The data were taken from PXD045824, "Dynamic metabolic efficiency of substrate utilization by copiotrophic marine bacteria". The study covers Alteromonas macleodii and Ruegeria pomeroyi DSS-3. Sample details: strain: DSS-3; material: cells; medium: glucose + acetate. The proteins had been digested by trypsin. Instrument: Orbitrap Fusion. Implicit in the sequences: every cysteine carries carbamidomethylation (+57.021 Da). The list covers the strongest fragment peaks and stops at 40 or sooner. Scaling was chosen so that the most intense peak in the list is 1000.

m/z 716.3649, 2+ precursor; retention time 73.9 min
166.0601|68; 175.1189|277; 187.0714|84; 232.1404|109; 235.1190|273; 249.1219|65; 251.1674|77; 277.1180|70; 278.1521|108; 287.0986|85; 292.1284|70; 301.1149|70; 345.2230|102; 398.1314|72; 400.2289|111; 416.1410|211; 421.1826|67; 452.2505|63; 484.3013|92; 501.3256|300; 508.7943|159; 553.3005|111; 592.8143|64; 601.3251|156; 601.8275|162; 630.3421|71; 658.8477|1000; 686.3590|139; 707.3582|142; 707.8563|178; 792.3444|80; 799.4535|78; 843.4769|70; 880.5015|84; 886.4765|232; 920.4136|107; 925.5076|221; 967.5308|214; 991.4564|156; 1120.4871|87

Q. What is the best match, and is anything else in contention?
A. DGGGEISLSDLRGR - very high, 99%

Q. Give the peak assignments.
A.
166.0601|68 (?); 175.1189|277 (y1+); 187.0714|84 (internal GE); 232.1404|109 (y2+); 235.1190|273 (?); 249.1219|65 (?); 251.1674|77 (?); 277.1180|70 (?); 278.1521|108 (?); 287.0986|85 (b4+); 292.1284|70 (?); 301.1149|70 (internal GGGE); 345.2230|102 (?); 398.1314|72 (b5-H2O+); 400.2289|111 (y7-NH3++); 416.1410|211 (b5+); 421.1826|67 (?); 452.2505|63 (y8++); 484.3013|92 (y4-NH3+); 501.3256|300 (y4+); 508.7943|159 (y9++); 553.3005|111 (?); 592.8143|64 (?); 601.3251|156 (?); 601.8275|162 (y11++); 630.3421|71 (y12++); 658.8477|1000 (y13++); 686.3590|139 (y6-NH3+); 707.3582|142 (p-H2O++); 707.8563|178 (p-NH3++); 792.3444|80 (?); 799.4535|78 (?); 843.4769|70 (?); 880.5015|84 (?); 886.4765|232 (y8-NH3+); 920.4136|107 (?); 925.5076|221 (?); 967.5308|214 (?); 991.4564|156 (?); 1120.4871|87 (?)

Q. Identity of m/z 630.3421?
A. The peak at m/z 630.3421 is the ion y12++, which here means the last 12 residues (GGEISLSDLRGR), charge 2+.